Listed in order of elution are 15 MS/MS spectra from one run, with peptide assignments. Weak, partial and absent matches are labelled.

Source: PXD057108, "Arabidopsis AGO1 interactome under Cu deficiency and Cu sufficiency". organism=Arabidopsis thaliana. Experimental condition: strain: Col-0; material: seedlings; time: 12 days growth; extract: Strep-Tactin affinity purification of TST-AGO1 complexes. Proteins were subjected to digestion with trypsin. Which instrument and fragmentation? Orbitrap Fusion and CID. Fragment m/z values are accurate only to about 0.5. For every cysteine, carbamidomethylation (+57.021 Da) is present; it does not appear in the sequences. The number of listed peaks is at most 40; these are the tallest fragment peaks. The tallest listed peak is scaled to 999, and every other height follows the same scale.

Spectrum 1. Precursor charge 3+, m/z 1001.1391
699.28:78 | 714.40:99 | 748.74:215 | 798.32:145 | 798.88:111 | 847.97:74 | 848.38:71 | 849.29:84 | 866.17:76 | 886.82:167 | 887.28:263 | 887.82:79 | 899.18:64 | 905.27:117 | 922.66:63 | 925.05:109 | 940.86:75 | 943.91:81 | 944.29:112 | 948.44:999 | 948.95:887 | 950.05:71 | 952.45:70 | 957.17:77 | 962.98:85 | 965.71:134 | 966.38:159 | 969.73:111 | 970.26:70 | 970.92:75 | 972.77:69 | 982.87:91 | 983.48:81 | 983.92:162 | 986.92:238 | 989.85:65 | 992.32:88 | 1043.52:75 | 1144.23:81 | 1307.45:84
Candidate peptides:
1. HNTACPSRNETEVVVNYNSNPVDVER via the M+1 peak	probable, 85%
Bond coverage: 8 of 25 | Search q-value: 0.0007
Matched peaks:
mz,ion
714.40,y6
699.28,b12++
748.74,b13++ +V
798.32,b14++ +V
847.97,b15++ +V
905.27,b16++ +N
986.92,b17++ +Y
1043.52,b18++ +N
1144.23,b20++ +SN

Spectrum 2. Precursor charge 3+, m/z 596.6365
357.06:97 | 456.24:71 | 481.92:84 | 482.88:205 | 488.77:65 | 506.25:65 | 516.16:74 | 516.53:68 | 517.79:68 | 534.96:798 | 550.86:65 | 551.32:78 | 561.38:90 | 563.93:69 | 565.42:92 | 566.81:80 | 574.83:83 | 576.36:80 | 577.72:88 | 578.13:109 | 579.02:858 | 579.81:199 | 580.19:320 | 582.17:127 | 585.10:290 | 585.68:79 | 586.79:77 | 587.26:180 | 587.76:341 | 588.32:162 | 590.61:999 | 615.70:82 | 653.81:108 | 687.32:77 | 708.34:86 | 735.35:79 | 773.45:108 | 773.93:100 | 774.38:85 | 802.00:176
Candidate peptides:
1. QIMNAEQLLGNDRER via the M+1 peak	uncertain, 40%
2. PLQDPDSASAAFAQTIR	outside chance, 25%
More than one peptide fits the precursor and some of the fragments.
Matched peaks under the best match:
mz,ion
550.86,y9++
615.70,y10++ +E
708.34,y12++ +NA
773.45,y13++ +M
687.32,b6
590.61,precursor-H2O+++

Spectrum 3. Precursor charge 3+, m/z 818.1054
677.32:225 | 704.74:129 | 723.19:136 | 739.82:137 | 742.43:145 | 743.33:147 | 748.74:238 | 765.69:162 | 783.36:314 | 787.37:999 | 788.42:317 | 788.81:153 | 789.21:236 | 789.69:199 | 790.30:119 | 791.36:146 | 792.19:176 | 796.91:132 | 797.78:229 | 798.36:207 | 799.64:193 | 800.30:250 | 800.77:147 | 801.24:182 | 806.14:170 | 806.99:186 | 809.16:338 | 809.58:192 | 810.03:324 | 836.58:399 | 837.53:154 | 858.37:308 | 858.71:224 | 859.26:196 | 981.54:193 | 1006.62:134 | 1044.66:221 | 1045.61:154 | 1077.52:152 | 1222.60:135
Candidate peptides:
1. PSIEKPLAPSTSSLSVAPAESEVR	probable, 85%
Bond coverage: 6 of 23
Matched peaks:
mz,ion
787.37,y7
858.37,y8 +A
1044.66,y10 +SV
809.16,y16++
765.69,b7
836.58,b8 +A
748.74,b15++
798.36,b16++ +V
788.42,y7 isotope
837.53,b8 isotope
1045.61,y10 isotope

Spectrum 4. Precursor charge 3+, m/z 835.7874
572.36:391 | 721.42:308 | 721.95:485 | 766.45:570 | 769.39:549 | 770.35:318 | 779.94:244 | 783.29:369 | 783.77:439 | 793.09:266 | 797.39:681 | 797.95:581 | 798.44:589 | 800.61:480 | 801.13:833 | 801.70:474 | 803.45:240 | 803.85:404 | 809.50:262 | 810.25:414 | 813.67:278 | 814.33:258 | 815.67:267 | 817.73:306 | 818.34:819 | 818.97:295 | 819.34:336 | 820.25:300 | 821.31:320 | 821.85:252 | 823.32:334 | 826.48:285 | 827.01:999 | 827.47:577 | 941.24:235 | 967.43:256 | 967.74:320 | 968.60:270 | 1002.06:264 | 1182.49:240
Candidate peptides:
1. ARVEQLDELQKQVGLPQPQAEK via the M+1 peak	outside chance, 35%
2. ARVEQLDELQKQVGLPQ[+0.9840]PQAEK	outside chance, 10%
Deamidation and a 13C precursor both add about 1 Da.
Matched peaks under the best match:
mz,ion
572.36,y5
797.39,y7 +PQ
1182.49,b10
769.39,b13++ +KQV
797.95,b14++ +G
967.43,y9 or b17++

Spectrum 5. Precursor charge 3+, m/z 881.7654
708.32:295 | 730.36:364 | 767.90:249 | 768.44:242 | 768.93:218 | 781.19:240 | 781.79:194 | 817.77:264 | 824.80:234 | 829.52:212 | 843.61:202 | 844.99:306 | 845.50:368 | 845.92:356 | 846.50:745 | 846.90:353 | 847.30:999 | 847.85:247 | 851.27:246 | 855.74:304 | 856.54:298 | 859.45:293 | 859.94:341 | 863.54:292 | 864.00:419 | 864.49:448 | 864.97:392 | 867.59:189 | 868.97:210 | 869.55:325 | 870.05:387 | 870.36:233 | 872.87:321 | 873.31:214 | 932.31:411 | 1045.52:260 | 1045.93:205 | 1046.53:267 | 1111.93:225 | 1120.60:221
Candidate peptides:
1. ESEKDPLIAAEN[+0.9840]GSGVLSDGGGGVQQK	uncertain, 45%
Matched peaks:
mz,ion
730.36,y8
845.50,y9 +D
932.31,y10 +S
1045.52,y11 +L

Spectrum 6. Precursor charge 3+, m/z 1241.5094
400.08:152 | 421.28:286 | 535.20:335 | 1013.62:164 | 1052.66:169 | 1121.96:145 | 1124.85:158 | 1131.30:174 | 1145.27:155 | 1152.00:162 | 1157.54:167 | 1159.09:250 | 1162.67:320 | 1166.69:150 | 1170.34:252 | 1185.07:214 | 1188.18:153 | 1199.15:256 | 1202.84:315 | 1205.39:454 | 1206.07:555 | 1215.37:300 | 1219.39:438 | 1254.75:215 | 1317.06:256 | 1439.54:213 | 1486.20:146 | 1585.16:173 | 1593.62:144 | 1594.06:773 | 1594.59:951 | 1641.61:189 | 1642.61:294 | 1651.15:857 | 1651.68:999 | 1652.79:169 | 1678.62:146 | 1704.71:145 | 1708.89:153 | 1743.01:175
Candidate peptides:
1. ELAAEESDGSVKEDDDDDEDSSESGKSEMVNPSFA via the M+2 peak	uncertain, 55%
Matched peaks:
mz,ion
421.28,y4
535.20,y5 +N
1166.69,y11
1131.30,y21++
1317.06,y24++ +KED
1170.34,b22++
1594.06,b30++
1651.15,b31++ +N
1743.01,b33++ +PS
1121.96,y21-H2O++
1641.61,b31-H2O++

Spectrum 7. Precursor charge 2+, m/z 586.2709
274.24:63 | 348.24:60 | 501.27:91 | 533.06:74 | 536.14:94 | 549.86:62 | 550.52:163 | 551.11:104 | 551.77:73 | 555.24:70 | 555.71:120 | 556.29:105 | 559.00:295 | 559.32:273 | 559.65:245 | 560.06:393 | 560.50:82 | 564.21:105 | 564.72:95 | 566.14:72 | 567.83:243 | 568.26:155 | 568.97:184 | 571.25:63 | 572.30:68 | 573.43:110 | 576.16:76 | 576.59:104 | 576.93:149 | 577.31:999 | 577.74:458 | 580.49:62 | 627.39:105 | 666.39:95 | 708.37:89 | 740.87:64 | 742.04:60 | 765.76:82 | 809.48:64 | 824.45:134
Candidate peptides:
1. [+42.0106]-AFSGTAMTDTK	probable, 85%
Bond coverage: 4 of 10
Matched peaks:
mz,ion
666.39,y6
824.45,y8 +GT
348.24,b3 +[+42.0106]-AFS
708.37,b7
809.48,b8 +T
559.32,b6-H2O
577.74,precursor-H2O++

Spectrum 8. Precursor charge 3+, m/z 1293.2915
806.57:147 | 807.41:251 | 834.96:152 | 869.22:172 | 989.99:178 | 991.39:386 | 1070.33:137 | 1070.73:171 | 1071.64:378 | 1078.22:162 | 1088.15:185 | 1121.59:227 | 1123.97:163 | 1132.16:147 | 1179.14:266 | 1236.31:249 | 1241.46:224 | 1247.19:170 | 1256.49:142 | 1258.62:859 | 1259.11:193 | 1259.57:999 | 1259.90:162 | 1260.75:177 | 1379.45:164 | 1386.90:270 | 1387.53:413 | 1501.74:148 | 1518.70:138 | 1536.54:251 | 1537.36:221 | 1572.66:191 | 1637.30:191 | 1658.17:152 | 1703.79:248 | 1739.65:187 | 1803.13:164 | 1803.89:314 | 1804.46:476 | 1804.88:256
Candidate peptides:
1. GSNGSAPVKPTNQATLNTSSNLYGMGAPGGGLAAGYQ[+0.9840]DPR	outside chance, 15%
2. GSN[+0.9840]GSAPVKPTNQATLNTSSNLYGMGAPGGGLAAGYQDPR	outside chance, 15%
The doubt is over which residue is modified.
Matched peaks under the best match:
mz,ion
807.41,y7
991.39,y9 +LA
1259.57,y13
1387.53,y15 +GA
1518.70,y16 +M
1386.90,b29++
1536.54,b33++
1803.89,b38++
1241.46,y13-H2O
1070.73,b22++ or y22++

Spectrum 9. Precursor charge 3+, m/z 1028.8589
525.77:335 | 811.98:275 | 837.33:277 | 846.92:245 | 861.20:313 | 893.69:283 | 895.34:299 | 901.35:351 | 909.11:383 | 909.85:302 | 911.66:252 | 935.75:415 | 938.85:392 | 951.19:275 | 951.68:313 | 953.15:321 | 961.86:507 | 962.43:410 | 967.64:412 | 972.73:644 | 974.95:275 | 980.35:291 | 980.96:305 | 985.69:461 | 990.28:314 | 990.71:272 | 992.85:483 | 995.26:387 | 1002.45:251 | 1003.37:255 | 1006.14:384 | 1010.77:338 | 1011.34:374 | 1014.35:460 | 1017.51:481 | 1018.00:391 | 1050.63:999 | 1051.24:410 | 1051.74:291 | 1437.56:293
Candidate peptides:
1. LFTKLSSDPTTTSQLVANEPASFTGSEVR via the M+1 peak	uncertain, 60%
Matched peaks:
mz,ion
1050.63,y10
525.77,y10++
953.15,b18++
1017.51,b19++ +E

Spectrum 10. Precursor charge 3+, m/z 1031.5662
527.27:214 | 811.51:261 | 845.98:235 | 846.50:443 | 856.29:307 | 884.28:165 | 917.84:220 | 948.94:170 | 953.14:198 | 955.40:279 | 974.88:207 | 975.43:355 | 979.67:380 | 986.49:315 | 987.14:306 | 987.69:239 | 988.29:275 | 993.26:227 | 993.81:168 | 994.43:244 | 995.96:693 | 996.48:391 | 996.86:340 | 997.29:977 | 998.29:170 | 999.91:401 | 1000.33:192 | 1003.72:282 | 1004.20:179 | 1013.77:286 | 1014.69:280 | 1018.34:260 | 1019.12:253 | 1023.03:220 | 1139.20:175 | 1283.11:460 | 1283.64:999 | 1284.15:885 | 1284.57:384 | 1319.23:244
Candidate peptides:
1. KLDVAPPSPQSPPSPPTLKLDDVNPVGLGR via the M+1 peak	uncertain, 40%
2. KLDVAPPSPQ[+0.9840]SPPSPPTLKLDDVNPVGLGR	outside chance, 5%
Deamidation and a 13C precursor both add about 1 Da.
Matched peaks under the best match:
mz,ion
811.51,y8
845.98,y16++
986.49,y19++ +PPS
1283.64,y25++
527.27,b5

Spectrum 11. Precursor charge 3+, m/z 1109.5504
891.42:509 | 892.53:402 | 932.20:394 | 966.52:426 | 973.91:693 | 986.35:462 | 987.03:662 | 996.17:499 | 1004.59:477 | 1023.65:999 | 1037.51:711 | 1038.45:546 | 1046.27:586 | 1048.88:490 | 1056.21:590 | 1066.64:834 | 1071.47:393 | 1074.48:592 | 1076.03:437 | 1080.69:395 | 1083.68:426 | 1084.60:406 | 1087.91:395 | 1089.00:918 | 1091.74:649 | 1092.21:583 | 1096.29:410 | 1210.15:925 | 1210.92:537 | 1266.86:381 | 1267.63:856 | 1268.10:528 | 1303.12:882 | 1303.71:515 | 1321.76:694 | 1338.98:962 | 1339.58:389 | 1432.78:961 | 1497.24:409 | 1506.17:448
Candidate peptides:
1. SEVFSTAADGQTSVEINVLQGEREFVRDN[+0.9840]K	outside chance, 10%
2. SEVFSTAADGQTSVEIN[+0.9840]VLQGEREFVRDNK	outside chance, 10%
3. SEVFSTAADGQTSVEINVLQ[+0.9840]GEREFVRDNK	outside chance, 10%
The doubt is over which residue is modified.
Matched peaks under the best match:
mz,ion
973.91,y16++
1023.65,y17++ +V
1267.63,y22++
1303.12,y23++ +A
1338.98,y24++ +A
1432.78,y26++ +ST
1506.17,y27++ +F
1210.15,y21++ or b23++

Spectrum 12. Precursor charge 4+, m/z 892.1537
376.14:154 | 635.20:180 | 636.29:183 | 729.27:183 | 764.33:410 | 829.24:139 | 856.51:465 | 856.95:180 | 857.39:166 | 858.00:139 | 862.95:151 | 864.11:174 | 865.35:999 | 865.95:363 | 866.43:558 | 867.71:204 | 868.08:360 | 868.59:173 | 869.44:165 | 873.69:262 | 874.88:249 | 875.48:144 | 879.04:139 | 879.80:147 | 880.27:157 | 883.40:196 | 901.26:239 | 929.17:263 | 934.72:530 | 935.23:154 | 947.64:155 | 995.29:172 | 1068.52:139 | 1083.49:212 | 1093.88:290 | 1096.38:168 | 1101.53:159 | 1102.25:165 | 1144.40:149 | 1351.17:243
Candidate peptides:
1. AFFDVHDQEGSFPGGVHLEMTGQNVTECVGGSR via the M+1 peak	outside chance, 35%
2. AFFDVHDQ[+0.9840]EGSFPGGVHLEMTGQNVTECVGGSR	outside chance, 25%
3. AFFDVHDQEGSFPGGVHLEMTGQN[+0.9840]VTECVGGSR	outside chance, 5%
4. AFFDVHDQEGSFPGGVHLEMTGQ[+0.9840]NVTECVGGSR	outside chance, 5%
Matched peaks under the best match:
mz,ion
376.14,y4
635.20,y6 +CV
764.33,y7 +E
865.35,y8 +T
729.27,y21+++
868.08,b24+++
934.72,b26+++ +VT

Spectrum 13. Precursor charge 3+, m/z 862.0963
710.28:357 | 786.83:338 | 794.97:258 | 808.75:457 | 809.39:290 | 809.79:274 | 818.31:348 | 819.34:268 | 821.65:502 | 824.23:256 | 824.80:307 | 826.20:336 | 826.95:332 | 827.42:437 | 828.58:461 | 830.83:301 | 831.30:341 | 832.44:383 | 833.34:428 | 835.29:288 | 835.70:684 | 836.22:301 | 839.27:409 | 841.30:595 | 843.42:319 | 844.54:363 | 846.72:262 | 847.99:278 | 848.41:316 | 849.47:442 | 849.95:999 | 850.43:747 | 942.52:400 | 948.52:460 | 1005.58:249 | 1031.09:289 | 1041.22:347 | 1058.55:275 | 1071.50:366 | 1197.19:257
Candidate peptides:
1. EAMDKIVEILLEKETMSGDEFR via the M+1 peak	uncertain, 60%
Matched peaks:
mz,ion
710.28,y6
841.30,y7 +M
942.52,y8 +T
1071.50,y9 +E
948.52,y16++
821.65,b14++
824.23,y7-NH3

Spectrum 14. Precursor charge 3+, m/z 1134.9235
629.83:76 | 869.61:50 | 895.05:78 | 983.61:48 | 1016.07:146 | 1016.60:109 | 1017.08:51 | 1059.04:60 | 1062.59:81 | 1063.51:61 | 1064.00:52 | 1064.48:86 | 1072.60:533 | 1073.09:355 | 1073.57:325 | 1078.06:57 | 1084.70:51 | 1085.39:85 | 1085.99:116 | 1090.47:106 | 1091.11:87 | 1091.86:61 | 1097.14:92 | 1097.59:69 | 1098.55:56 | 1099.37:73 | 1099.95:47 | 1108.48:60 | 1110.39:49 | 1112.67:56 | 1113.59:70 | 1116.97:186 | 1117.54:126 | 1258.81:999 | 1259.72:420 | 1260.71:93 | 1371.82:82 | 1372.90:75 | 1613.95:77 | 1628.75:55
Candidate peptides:
1. DIVKEGQVLCYIEQLGGQIPVESDVSGEIVK via the M+1 peak	uncertain, 60%
Matched peaks:
mz,ion
1062.59,y10
1258.81,y12 +PV
629.83,y12++
1371.82,y13 +I
1613.95,y16 +GGQ
869.61,b8
895.05,b15++
1016.07,b18++ +GGQ
1072.60,b19++ +I
1628.75,b30++
983.61,y19-H2O++
1090.47,y30-H2O+++
1063.51,y10 isotope
1259.72,y12 isotope
1372.90,y13 isotope

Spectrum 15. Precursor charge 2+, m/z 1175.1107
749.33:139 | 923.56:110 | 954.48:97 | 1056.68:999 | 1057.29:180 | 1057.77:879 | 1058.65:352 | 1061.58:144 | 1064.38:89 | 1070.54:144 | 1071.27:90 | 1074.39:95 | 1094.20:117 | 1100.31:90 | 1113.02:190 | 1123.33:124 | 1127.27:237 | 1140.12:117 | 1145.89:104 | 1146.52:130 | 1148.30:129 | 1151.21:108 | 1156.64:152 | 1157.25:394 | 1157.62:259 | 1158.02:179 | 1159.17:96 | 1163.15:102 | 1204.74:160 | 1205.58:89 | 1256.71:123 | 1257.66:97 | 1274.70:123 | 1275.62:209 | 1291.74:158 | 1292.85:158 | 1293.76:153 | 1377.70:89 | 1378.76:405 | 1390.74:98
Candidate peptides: unknown